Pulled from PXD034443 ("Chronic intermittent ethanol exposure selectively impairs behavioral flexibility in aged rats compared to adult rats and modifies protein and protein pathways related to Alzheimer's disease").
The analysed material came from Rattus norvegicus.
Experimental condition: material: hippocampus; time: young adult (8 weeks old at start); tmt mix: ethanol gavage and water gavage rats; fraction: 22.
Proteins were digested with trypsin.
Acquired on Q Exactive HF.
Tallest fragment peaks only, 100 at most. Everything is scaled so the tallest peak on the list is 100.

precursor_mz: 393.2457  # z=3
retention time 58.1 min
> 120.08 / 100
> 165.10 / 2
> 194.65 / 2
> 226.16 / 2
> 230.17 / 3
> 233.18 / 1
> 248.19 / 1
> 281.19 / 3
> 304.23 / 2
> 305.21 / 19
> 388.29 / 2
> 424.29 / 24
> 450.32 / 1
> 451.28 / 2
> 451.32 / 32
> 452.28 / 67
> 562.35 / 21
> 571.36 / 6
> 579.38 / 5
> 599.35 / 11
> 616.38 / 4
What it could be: {"[Acetyl]-SIRVTQK[TMTpro]": "90%"}
Modifications: acetylation on the N-terminus and a TMTpro tag on K7
Formula: C45[13C]7H93N13[15N]2O15
Calculated mass: 1176.7151 Da
Mass error: +0.1 ppm
Backbone bonds with an ion: 2 of 6
Order not shown by the fragments: S1-T5
Ion assignments:
- y(1), 451.32
- y(1) 2+, 226.16
- y(2), 579.38
- b(5), 599.35
- y(2)-NH3, 562.35
- a(5), 571.36
- whole tag, 305.21